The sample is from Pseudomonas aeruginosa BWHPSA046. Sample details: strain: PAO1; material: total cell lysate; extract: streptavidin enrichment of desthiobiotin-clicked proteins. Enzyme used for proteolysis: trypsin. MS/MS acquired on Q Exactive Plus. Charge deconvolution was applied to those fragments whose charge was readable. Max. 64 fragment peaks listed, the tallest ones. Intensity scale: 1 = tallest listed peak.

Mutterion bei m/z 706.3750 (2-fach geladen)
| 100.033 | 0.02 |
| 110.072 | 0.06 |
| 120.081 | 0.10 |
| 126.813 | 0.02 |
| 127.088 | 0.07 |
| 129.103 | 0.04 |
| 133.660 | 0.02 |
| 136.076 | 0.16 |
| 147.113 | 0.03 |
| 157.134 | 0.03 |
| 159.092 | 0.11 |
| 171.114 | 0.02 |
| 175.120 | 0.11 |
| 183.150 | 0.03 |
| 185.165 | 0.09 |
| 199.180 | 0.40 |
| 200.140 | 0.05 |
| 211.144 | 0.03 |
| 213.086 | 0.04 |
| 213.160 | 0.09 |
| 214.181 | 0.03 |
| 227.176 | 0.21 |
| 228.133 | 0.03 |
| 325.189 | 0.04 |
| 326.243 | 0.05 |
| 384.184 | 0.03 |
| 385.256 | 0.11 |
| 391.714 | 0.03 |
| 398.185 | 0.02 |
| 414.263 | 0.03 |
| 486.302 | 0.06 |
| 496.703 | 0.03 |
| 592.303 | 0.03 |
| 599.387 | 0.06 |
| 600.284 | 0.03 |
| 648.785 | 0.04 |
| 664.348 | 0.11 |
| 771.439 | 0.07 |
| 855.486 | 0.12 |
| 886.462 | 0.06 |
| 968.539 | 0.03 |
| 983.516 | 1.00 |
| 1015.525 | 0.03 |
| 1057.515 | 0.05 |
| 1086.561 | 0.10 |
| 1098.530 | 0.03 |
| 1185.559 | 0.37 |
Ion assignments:
y1 175.120
y3 385.256
y4 486.302
y5 599.387
y7 771.439
y8 886.462
y9 983.516
y10 1098.530
y11 1185.559
b2 227.176
a2 199.180
internal-PL-CO 183.150
internal-PL 211.144
internal-DP 213.086
Peptide candidates:
1. LLSDPDGDLTPLR (0.99)
Modifications: none | Calculated monoisotopic mass: 1410.7355 Da | Precursor error: -0.0 ppm | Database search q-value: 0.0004 | Observed mass: 1410.735 Da | Stretches of unproven order: G7-D8, P11-L12